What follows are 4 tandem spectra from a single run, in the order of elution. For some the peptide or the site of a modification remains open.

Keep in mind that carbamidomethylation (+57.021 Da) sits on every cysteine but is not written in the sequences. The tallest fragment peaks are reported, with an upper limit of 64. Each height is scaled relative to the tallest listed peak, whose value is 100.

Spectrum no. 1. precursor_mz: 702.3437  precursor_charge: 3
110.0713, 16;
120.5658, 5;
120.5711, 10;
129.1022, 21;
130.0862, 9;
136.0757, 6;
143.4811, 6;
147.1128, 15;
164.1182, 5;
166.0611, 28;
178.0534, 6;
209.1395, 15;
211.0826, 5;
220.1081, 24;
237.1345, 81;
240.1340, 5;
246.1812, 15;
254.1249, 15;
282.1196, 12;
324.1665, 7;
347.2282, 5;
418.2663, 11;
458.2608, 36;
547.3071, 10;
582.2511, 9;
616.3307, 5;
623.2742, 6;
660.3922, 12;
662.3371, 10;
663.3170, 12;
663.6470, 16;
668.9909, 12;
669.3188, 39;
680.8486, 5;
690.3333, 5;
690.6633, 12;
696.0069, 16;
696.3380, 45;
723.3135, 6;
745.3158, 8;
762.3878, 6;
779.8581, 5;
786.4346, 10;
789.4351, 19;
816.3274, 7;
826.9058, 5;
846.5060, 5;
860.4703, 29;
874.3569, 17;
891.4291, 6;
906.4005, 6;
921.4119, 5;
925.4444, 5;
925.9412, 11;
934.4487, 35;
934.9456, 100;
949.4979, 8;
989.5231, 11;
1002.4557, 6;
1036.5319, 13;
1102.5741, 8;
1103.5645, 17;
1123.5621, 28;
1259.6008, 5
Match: VHSEEYEKNQ[Deamidated]AEIEATVK
Estimated probability: 0.70
Not ruled out: VHSEEYEKN[Deamidated]QAEIEATVK 0.20
Localization is not certain.
Annotation, assuming the first:
110.0713, 16 "immonium H";
120.5658, 5 "n/a";
120.5711, 10 "n/a";
129.1022, 21 "y1-H2O";
130.0862, 9 "y1-NH3";
136.0757, 6 "immonium Y";
143.4811, 6 "n/a";
147.1128, 15 "y1";
164.1182, 5 "n/a";
166.0611, 28 "n/a";
178.0534, 6 "n/a";
209.1395, 15 "a2";
211.0826, 5 "n/a";
220.1081, 24 "n/a";
237.1345, 81 "b2";
240.1340, 5 "n/a";
246.1812, 15 "y2";
254.1249, 15 "n/a";
282.1196, 12 "n/a";
324.1665, 7 "b3";
347.2282, 5 "y3";
418.2663, 11 "y4";
458.2608, 36 "n/a";
547.3071, 10 "y5";
582.2511, 9 "b5";
616.3307, 5 "y11²⁺";
623.2742, 6 "b10²⁺";
660.3922, 12 "y6";
662.3371, 10 "n/a";
663.3170, 12 "n/a";
663.6470, 16 "n/a";
668.9909, 12 "n/a";
669.3188, 39 "y17³⁺";
680.8486, 5 "y12²⁺";
690.3333, 5 "n/a";
690.6633, 12 "n/a";
696.0069, 16 "n/a";
696.3380, 45 "parent-H2O³⁺";
723.3135, 6 "b12²⁺";
745.3158, 8 "b6";
762.3878, 6 "y13²⁺";
779.8581, 5 "b13²⁺";
786.4346, 10 "n/a";
789.4351, 19 "y7";
816.3274, 7 "n/a";
826.9058, 5 "y14²⁺";
846.5060, 5 "n/a";
860.4703, 29 "y8";
874.3569, 17 "b7";
891.4291, 6 "y15²⁺";
906.4005, 6 "n/a";
921.4119, 5 "b16-H2O²⁺";
925.4444, 5 "n/a";
925.9412, 11 "y16-H2O²⁺";
934.4487, 35 "n/a";
934.9456, 100 "y16²⁺";
949.4979, 8 "n/a";
989.5231, 11 "y9";
1002.4557, 6 "b8";
1036.5319, 13 "n/a";
1102.5741, 8 "n/a";
1103.5645, 17 "y10";
1123.5621, 28 "n/a";
1259.6008, 5 "n/a"

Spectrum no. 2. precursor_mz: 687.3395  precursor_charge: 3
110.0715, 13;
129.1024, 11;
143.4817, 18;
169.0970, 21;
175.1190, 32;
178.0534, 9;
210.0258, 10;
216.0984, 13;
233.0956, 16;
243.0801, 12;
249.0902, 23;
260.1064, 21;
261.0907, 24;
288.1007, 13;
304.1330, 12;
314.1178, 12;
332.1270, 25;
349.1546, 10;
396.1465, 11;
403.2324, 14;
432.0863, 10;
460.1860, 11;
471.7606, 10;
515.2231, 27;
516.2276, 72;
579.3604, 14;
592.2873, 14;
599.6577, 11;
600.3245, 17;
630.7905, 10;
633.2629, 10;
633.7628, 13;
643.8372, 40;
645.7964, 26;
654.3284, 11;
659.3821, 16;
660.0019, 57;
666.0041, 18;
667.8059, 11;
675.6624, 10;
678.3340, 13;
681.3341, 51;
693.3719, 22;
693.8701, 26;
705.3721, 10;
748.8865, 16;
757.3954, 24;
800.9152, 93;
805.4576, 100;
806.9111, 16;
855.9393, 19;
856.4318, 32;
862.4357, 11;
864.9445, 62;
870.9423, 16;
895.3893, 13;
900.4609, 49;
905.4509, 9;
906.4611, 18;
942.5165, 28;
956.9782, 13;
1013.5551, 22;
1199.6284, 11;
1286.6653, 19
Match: [Formyl]-MTAQSQVSWAHPEYIKR
Estimated probability: 0.55
Not ruled out: MT[Formyl]AQSQVSWAHPEYIKR 0.35
Localization is not certain.
Annotation, assuming the first:
110.0715, 13 "immonium H";
129.1024, 11 "n/a";
143.4817, 18 "n/a";
169.0970, 21 "n/a";
175.1190, 32 "y1";
178.0534, 9 "n/a";
210.0258, 10 "n/a";
216.0984, 13 "internal-QS";
233.0956, 16 "a2";
243.0801, 12 "b2-H2O";
249.0902, 23 "n/a";
260.1064, 21 "n/a";
261.0907, 24 "b2";
288.1007, 13 "n/a";
304.1330, 12 "a3";
314.1178, 12 "b3-H2O";
332.1270, 25 "b3";
349.1546, 10 "n/a";
396.1465, 11 "n/a";
403.2324, 14 "y6²⁺";
432.0863, 10 "n/a";
460.1860, 11 "b4";
471.7606, 10 "y7²⁺";
515.2231, 27 "n/a";
516.2276, 72 "n/a";
579.3604, 14 "y4";
592.2873, 14 "n/a";
599.6577, 11 "n/a";
600.3245, 17 "y9²⁺";
630.7905, 10 "n/a";
633.2629, 10 "n/a";
633.7628, 13 "n/a";
643.8372, 40 "y10²⁺";
645.7964, 26 "n/a";
654.3284, 11 "n/a";
659.3821, 16 "n/a";
660.0019, 57 "n/a";
666.0041, 18 "n/a";
667.8059, 11 "b12-H2O²⁺";
675.6624, 10 "n/a";
678.3340, 13 "n/a";
681.3341, 51 "parent-H2O³⁺";
693.3719, 22 "y11²⁺";
693.8701, 26 "y11²⁺ M+1";
705.3721, 10 "n/a";
748.8865, 16 "y12-NH3²⁺";
757.3954, 24 "y12²⁺";
800.9152, 93 "y13²⁺";
805.4576, 100 "y6";
806.9111, 16 "n/a";
855.9393, 19 "y14-H2O²⁺";
856.4318, 32 "y14-NH3²⁺";
862.4357, 11 "n/a";
864.9445, 62 "y14²⁺";
870.9423, 16 "n/a";
895.3893, 13 "n/a";
900.4609, 49 "y15²⁺";
905.4509, 9 "n/a";
906.4611, 18 "n/a";
942.5165, 28 "y7";
956.9782, 13 "n/a";
1013.5551, 22 "y8";
1199.6284, 11 "y9";
1286.6653, 19 "y10"

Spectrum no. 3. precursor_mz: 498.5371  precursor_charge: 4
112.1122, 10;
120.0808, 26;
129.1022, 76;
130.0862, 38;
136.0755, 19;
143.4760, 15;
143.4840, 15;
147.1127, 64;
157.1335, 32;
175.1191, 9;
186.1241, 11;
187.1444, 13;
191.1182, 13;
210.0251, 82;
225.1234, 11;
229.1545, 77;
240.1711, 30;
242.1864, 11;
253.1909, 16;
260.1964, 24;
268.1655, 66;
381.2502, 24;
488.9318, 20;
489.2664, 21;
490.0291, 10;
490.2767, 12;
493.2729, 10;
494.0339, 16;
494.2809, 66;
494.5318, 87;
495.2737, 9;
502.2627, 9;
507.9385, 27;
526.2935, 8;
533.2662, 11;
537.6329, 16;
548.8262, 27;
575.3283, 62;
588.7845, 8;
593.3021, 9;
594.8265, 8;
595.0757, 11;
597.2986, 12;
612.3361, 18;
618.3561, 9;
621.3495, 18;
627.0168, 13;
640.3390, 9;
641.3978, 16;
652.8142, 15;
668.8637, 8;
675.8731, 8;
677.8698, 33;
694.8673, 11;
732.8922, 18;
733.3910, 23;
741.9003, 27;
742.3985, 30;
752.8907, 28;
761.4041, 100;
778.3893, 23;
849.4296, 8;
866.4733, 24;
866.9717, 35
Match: [Delta:H(2)C(2)]-LQLKQEEIRADNGPIIK
Estimated probability: 0.85
Modified residues: an acetaldehyde adduct on the N-terminus
Bonds covered: 12 of 16
Annotation:
112.1122, 10 "a1";
120.0808, 26 "n/a";
129.1022, 76 "y1-H2O";
130.0862, 38 "y1-NH3";
136.0755, 19 "n/a";
143.4760, 15 "n/a";
143.4840, 15 "n/a";
147.1127, 64 "y1";
157.1335, 32 "n/a";
175.1191, 9 "n/a";
186.1241, 11 "n/a";
187.1444, 13 "y3²⁺";
191.1182, 13 "n/a";
210.0251, 82 "n/a";
225.1234, 11 "n/a";
229.1545, 77 "n/a";
240.1711, 30 "a2";
242.1864, 11 "y2-H2O";
253.1909, 16 "n/a";
260.1964, 24 "y2";
268.1655, 66 "b2";
381.2502, 24 "b3";
488.9318, 20 "b12³⁺";
489.2664, 21 "b12³⁺ M+1";
490.0291, 10 "n/a";
490.2767, 12 "n/a";
493.2729, 10 "n/a";
494.0339, 16 "parent-H2O⁴⁺";
494.2809, 66 "parent-NH3⁴⁺";
494.5318, 87 "parent-NH3⁴⁺ M+1";
495.2737, 9 "n/a";
502.2627, 9 "n/a";
507.9385, 27 "b13³⁺";
526.2935, 8 "n/a";
533.2662, 11 "n/a";
537.6329, 16 "y14³⁺";
548.8262, 27 "y10²⁺";
575.3283, 62 "y15³⁺";
588.7845, 8 "n/a";
593.3021, 9 "n/a";
594.8265, 8 "n/a";
595.0757, 11 "n/a";
597.2986, 12 "n/a";
612.3361, 18 "n/a";
618.3561, 9 "b10²⁺";
621.3495, 18 "n/a";
627.0168, 13 "n/a";
640.3390, 9 "n/a";
641.3978, 16 "y6";
652.8142, 15 "n/a";
668.8637, 8 "y12-H2O²⁺";
675.8731, 8 "b11²⁺";
677.8698, 33 "y12²⁺";
694.8673, 11 "n/a";
732.8922, 18 "b12²⁺";
733.3910, 23 "y13-NH3²⁺";
741.9003, 27 "y13²⁺";
742.3985, 30 "y13²⁺ M+1";
752.8907, 28 "b13-NH3²⁺";
761.4041, 100 "b13²⁺";
778.3893, 23 "n/a";
849.4296, 8 "n/a";
866.4733, 24 "b15²⁺";
866.9717, 35 "b15²⁺ M+1"

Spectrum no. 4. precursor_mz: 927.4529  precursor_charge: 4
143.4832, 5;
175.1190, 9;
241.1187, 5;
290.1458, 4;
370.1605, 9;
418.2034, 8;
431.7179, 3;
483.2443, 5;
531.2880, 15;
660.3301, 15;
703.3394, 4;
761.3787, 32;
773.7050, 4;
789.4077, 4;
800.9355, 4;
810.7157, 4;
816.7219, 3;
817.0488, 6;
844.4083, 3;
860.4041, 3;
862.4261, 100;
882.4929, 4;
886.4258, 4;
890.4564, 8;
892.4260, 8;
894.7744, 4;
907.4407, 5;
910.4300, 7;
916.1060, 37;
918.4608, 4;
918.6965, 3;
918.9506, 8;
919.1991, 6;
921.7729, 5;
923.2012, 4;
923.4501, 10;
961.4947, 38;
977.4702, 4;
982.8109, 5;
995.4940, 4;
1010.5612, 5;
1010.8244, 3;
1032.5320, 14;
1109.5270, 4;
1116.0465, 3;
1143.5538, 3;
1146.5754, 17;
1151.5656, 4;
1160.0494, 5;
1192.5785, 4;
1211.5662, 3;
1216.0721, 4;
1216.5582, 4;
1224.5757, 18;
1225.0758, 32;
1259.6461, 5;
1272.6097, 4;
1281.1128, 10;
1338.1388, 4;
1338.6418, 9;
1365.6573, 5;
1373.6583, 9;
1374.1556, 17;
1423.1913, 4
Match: [Acetyl]-VDELKGTLQTMM[Oxidation]AENIRDNTELNAVTTELQDR
Estimated probability: 0.25
Not ruled out: [Acetyl]-VDELKGTLQTM[Oxidation]MAENIRDNTELNAVTTELQDR 0.05
Localization is not certain.
Annotation, assuming the first:
143.4832, 5 "n/a";
175.1190, 9 "y1";
241.1187, 5 "n/a";
290.1458, 4 "y2";
370.1605, 9 "n/a";
418.2034, 8 "y3";
431.7179, 3 "y7²⁺";
483.2443, 5 "n/a";
531.2880, 15 "y4";
660.3301, 15 "y5";
703.3394, 4 "b12²⁺";
761.3787, 32 "y6";
773.7050, 4 "b20³⁺";
789.4077, 4 "n/a";
800.9355, 4 "n/a";
810.7157, 4 "n/a";
816.7219, 3 "b21³⁺";
817.0488, 6 "n/a";
844.4083, 3 "y7-H2O";
860.4041, 3 "b15²⁺";
862.4261, 100 "y7";
882.4929, 4 "n/a";
886.4258, 4 "n/a";
890.4564, 8 "n/a";
892.4260, 8 "b23³⁺";
894.7744, 4 "n/a";
907.4407, 5 "n/a";
910.4300, 7 "n/a";
916.1060, 37 "b24³⁺";
918.4608, 4 "n/a";
918.6965, 3 "n/a";
918.9506, 8 "n/a";
919.1991, 6 "n/a";
921.7729, 5 "n/a";
923.2012, 4 "parent-NH3⁴⁺";
923.4501, 10 "parent-NH3⁴⁺ M+1";
961.4947, 38 "y8";
977.4702, 4 "n/a";
982.8109, 5 "b26³⁺";
995.4940, 4 "n/a";
1010.5612, 5 "n/a";
1010.8244, 3 "n/a";
1032.5320, 14 "y9";
1109.5270, 4 "b19²⁺";
1116.0465, 3 "y19²⁺";
1143.5538, 3 "n/a";
1146.5754, 17 "y10";
1151.5656, 4 "y20²⁺";
1160.0494, 5 "b20²⁺";
1192.5785, 4 "n/a";
1211.5662, 3 "n/a";
1216.0721, 4 "n/a";
1216.5582, 4 "n/a";
1224.5757, 18 "b21²⁺";
1225.0758, 32 "y21²⁺";
1259.6461, 5 "n/a";
1272.6097, 4 "b22-NH3²⁺";
1281.1128, 10 "b22²⁺";
1338.1388, 4 "b23²⁺";
1338.6418, 9 "b23²⁺ M+1";
1365.6573, 5 "n/a";
1373.6583, 9 "b24²⁺";
1374.1556, 17 "b24²⁺ M+1";
1423.1913, 4 "b25²⁺"

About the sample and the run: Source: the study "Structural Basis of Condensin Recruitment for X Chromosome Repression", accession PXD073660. This one is from Caenorhabditis elegans. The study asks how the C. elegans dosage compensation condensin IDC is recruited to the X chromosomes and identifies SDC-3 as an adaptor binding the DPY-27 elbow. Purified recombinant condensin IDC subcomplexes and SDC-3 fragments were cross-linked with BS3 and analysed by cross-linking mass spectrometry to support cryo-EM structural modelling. Experimental condition: treatment: BS3 cross-linking; dose: 0.5 mM BS3; extract: in-gel trypsin digest of cross-linked bands. Enzyme: trypsin. Measured on Orbitrap Ascend.